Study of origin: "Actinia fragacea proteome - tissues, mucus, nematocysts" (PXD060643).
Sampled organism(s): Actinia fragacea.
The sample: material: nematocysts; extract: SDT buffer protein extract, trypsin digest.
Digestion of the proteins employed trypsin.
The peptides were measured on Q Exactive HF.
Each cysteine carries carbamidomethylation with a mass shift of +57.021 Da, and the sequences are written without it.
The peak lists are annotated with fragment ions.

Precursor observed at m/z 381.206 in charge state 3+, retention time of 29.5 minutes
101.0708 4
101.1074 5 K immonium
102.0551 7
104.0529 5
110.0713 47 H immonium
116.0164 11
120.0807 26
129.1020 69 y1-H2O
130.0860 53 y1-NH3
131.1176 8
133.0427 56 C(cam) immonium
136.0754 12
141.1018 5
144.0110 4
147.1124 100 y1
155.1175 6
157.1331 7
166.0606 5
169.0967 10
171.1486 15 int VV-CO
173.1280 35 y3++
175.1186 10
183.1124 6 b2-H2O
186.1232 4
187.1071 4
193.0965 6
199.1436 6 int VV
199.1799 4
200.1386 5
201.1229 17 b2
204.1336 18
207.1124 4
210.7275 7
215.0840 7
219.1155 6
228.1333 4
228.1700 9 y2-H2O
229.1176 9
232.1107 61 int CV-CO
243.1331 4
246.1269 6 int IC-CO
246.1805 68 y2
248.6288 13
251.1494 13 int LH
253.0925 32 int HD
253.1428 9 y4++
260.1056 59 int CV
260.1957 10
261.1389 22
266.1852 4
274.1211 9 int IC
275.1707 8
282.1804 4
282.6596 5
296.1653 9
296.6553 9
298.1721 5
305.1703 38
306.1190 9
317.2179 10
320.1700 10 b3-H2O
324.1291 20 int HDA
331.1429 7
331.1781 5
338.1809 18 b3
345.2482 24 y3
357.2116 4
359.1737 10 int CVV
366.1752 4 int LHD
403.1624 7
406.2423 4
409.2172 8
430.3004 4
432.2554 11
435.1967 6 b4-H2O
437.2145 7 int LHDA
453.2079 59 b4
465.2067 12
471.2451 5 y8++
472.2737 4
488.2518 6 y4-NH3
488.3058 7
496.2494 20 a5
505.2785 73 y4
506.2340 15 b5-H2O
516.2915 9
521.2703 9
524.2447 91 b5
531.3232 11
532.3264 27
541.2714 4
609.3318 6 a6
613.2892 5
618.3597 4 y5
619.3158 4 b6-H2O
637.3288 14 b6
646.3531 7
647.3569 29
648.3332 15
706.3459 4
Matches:
1. SLHDAICVVK (confidence 0.99)
Calculated mass: 1140.5961 Da; Explained intensity: 66%; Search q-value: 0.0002; Protein: T-complex protein 1 subunit alpha (LOC116288248, A0A6P8H3E5); Location: 397-406